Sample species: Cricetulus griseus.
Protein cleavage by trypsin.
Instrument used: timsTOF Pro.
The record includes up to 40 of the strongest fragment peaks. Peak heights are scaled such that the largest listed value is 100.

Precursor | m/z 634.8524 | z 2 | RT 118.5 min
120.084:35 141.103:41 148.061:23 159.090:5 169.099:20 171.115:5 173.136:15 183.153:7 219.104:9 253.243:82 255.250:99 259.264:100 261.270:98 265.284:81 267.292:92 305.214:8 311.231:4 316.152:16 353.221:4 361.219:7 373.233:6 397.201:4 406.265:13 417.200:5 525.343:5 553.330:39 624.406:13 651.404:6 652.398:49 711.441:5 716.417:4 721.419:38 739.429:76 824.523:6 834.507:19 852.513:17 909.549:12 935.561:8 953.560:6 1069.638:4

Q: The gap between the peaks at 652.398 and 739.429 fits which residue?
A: That is a gap of 87.031, so it matches serine (S) (residue mass 87.032).

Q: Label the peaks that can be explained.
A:
148.061  y1
316.152  y3
417.200  y4
406.265  b1
553.330  b2
652.398  b3
739.429  b4
852.513  b5
953.560  b6
721.419  b4-H2O
834.507  b5-H2O
935.561  b6-H2O
624.406  a3
824.523  a5
305.214  cleaved tag

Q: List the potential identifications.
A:
#1 [TMTpro]-TFVSITPAE [0.99]

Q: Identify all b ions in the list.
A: b1, b2, b3, b4, b5 and b6.

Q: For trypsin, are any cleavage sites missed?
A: No, none.